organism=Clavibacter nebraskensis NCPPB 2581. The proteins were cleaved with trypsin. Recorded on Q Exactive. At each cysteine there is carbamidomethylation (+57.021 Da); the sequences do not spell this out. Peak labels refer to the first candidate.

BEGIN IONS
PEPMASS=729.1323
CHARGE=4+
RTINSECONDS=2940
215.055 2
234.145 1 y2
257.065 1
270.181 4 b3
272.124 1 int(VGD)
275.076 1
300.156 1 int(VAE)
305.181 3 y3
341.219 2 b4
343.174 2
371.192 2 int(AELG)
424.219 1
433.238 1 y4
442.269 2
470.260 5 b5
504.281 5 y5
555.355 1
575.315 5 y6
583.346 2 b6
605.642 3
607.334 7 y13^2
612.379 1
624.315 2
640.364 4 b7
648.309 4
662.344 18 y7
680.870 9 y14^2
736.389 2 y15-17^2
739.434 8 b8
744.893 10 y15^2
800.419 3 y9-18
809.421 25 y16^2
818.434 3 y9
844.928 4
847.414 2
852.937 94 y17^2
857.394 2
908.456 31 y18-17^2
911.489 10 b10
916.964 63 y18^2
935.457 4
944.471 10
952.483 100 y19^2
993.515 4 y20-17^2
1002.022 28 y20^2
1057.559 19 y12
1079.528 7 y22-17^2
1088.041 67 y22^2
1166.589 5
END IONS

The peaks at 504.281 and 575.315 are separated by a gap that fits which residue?
The match is alanine (A): gap 71.034, residue mass 71.037.

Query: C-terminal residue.
It is lysine (K).

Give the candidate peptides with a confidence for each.
GLVAELGVGDVAQSEQFRPAAGVSAAQASK [99%]